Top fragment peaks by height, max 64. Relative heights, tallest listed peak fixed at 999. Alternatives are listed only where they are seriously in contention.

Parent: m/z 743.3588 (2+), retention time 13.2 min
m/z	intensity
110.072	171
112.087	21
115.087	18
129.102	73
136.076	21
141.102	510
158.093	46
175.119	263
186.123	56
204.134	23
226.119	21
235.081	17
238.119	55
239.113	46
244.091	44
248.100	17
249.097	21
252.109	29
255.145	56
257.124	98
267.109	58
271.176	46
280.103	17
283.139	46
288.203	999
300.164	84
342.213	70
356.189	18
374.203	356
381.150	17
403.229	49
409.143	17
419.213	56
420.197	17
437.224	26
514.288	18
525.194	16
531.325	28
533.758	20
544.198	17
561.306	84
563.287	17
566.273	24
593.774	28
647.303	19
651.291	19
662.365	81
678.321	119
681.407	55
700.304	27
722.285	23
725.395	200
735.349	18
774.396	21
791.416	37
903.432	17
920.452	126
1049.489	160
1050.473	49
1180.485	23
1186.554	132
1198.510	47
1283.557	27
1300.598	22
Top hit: K(cam)NHEEEMKDLR - 80%; (cam)-KNHEEEMKDLR - 10%
Positional isomers that this scan does not fully resolve.
From protein: Keratin, type I cytoskeletal 10 (KRT10, P13645)
Taxon: Homo sapiens
Fragment matches (best match): y(1) at 175.119; y(2) at 288.203; y(3) at 403.229; y(4) at 531.325; y(5) at 662.365; y(6) at 791.416; y(7) at 920.452; y(8) at 1049.489; y(9) at 1186.554; y(9)++ at 593.774; y(10) at 1300.598; b(2) at 300.164; b(3) at 437.224; b(4) at 566.273; b(9) at 1198.510; y(1)-NH3 at 158.093; y(2)-NH3 at 271.176; y(4)-NH3 at 514.288; y(7)-NH3 at 903.432; y(10)-NH3 at 1283.557; b(2)-NH3 at 283.139; b(3)-H2O at 419.213; b(3)-NH3 at 420.197; b(9)-H2O at 1180.485; b(10)-H2O++ at 647.303; internal HE-CO at 239.113; internal HE-H2O at 249.097; internal NH at 252.109; internal HE at 267.109; internal NHE at 381.150; internal HEEE at 525.194; imm. H at 110.072; imm. R-NH3 at 112.087

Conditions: Organism: Homo sapiens. Recorded for this sample: material: skin, inner arm (sun-protected). Protease: trypsin. Instrument for these spectra: LTQ Orbitrap Velos.